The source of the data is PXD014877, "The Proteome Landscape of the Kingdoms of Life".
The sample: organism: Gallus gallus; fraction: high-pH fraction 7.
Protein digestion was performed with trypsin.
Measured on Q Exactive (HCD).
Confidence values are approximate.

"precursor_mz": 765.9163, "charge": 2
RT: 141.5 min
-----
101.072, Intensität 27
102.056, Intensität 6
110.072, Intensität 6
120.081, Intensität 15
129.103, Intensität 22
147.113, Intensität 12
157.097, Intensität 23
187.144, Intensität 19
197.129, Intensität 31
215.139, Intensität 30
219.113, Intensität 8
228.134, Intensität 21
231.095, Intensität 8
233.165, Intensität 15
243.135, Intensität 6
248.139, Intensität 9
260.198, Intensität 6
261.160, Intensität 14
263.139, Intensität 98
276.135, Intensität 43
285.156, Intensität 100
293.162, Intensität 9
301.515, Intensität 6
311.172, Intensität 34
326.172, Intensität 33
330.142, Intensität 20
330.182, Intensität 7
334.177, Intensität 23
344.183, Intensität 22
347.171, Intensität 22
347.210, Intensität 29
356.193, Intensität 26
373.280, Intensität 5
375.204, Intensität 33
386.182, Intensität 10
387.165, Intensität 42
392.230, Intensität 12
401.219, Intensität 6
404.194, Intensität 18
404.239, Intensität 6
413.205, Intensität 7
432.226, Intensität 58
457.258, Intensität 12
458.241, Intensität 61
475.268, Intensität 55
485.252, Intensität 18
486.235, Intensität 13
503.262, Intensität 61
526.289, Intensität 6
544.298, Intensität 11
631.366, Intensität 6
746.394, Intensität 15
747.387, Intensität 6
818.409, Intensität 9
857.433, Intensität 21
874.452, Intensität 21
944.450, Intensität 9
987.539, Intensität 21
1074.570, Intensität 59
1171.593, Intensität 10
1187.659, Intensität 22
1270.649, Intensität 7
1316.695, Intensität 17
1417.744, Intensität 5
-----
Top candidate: LTELSLQDEELLK
Probability correct: 99%
Elemental formula: C67H115N15O25
Monoisotopic mass: 1529.8189 Da
Explained intensity: 30%
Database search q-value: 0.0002
Taxon: Gallus gallus
Order not fixed by the main ion series: none
Labelled peaks: imm Q = 101.072, imm E = 102.056, y1-H2O = 129.103, y1 = 147.113, a2 = 187.144, b2-H2O = 197.129, b2 = 215.139, y2 = 260.198, b3-H2O = 326.172, b3 = 344.183, y3 = 373.280, b5-H2O = 526.289, b5 = 544.298, y5 = 631.366, y6 = 746.394, y7-NH3 = 857.433, y7 = 874.452, y8 = 987.539, y9 = 1074.570, y10 = 1187.659, y11 = 1316.695, y12 = 1417.744